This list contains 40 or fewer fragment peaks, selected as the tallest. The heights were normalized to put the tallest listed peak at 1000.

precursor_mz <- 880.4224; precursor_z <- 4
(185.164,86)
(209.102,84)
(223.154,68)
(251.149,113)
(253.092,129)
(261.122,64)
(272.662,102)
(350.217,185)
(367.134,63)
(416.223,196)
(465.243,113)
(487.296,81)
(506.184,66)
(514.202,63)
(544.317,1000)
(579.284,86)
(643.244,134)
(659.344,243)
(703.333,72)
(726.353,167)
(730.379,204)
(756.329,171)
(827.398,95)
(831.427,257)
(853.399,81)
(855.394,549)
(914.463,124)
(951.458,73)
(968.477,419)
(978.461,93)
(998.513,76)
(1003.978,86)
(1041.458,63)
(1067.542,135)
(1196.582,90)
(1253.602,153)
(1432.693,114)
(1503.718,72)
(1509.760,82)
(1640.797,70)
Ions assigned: y4 = 487.296; y5 +G = 544.317; y5^2+ = 272.662; y6 +D = 659.344; y7 +A = 730.379; y8 +T = 831.427; y9 +M(+15.99) = 978.461; b3 +VIH = 350.217; b4 +D = 465.243; b5 +N = 579.284; b6 +F = 726.353; b7 +E = 855.394; b8 +I = 968.477; b9 +V = 1067.542; b10 +E = 1196.582; b11 +G = 1253.602; y9-CH4SO = 914.463; y14-CH4SO = 1432.693; y16-CH4SO = 1640.797; b8-NH3 = 951.458; a2 = 185.164; a7 = 827.398; int(HA) = 209.102; int(IH-CO) = 223.154; int(IH) = 251.149; int(HD) = 253.092; int(HDN) = 367.134; int(DNFE) = 506.184; int(HDNF) = 514.202
Shortlist:
#1 VIHDNFEIVEGLM(+15.99)TTVHATTSTQM(+15.99)TADGPSRK 0.90
Modified residues: oxidation on M13 and oxidation on M24 | Formula: C148H240N42O53S2 | Calculated mass: 3517.6817 Da | Matched intensity: 82% | Bonds covered: 15 of 31 | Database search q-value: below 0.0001 | Protein's organism: Flavobacterium johnsoniae | Order not fixed by the main ion series: V1-H3, L12-Q23, P29-K32

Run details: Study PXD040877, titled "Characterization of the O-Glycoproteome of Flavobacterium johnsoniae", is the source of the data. The origin of the sample is Flavobacterium johnsoniae UW101. Sample conditions: strain: UW101; material: soluble fraction; extract: SDS-PAGE gel bands, trypsin digest. Proteolysis was carried out with trypsin. The instrument was Orbitrap Fusion Lumos.